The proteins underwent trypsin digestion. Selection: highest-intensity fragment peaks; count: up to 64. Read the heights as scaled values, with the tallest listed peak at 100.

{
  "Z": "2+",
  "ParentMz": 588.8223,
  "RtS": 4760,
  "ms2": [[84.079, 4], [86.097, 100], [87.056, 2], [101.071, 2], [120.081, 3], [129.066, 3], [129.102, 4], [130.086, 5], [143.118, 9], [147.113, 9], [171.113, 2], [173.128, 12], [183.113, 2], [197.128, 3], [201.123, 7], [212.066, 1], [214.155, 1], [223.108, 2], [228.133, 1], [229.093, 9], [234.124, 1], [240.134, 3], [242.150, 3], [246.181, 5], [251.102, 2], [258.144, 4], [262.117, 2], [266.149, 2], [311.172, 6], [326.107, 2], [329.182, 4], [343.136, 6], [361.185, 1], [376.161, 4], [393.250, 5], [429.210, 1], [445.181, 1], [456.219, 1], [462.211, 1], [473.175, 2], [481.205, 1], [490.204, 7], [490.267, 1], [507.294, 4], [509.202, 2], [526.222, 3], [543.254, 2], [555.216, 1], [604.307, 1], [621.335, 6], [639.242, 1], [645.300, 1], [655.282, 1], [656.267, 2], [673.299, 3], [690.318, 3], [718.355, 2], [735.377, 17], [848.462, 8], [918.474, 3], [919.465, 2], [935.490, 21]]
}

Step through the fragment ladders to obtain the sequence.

The neutral mass of the precursor (m/z 588.8223, 2+) is 1175.630 Da.

y series, C-terminal end first, starting from the mass of water plus a proton (19.018):
y1 147.113: +128.095 = K
y2 246.181: +99.068 = V
y3 393.250: +147.069 = F
y4 507.294: +114.044 = N
y5 621.335: +114.041 = N
y6 735.377: +114.042 = N
y7 848.462: +113.085 = L/I
y8 935.490: +87.028 = S
Remainder from the last y ion to MH+: 241.15 = perhaps L/I + Q (order unknown)

From a start of one proton (1.007), the b ions read from the N-terminal end:
b ion 129.066: +128.059 = perhaps Q, or A + G (order unknown)
b ion 242.150: +113.084 = L/I
b ion 329.182: +87.032 = S

Reading, N- to C-terminus: {128.059}LSLNNNFVK (unresolved stretches are given as masses). Leu and Ile weigh the same, so both are written L.

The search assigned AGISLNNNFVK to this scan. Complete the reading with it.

- AG: calculated 128.059, observed 128.059
Whole peptide: calculated 1175.630 Da, measured 1175.630.

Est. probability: 0.99
What each peak is: 84.079 immonium K-NH3; 86.097 immonium L/I; 87.056 immonium N; 101.071 a2; 120.081 immonium F; 129.066 b2; 129.102 y1-H2O; 130.086 y1-NH3; 143.118 internal GI-CO; 147.113 y1; 171.113 internal GI; 173.128 internal IS-CO; 183.113 internal IS-H2O; 201.123 internal IS; 214.155 a3; 228.133 internal LN; 229.093 internal NN; 234.124 internal NF-CO; 240.134 internal GIS-H2O; 242.150 b3; 246.181 y2; 258.144 internal GIS; 262.117 internal NF; 311.172 y5(2+); 329.182 b4; 343.136 internal NNN; 361.185 internal NFV; 376.161 internal NNF; 393.250 y3; 429.210 internal SLNN; 456.219 internal LNNN; 490.204 internal NNNF; 490.267 y4-NH3; 507.294 y4; 604.307 y5-NH3; 621.335 y5; 718.355 y6-NH3; 735.377 y6; 848.462 y7; 918.474 y8-NH3; 935.490 y8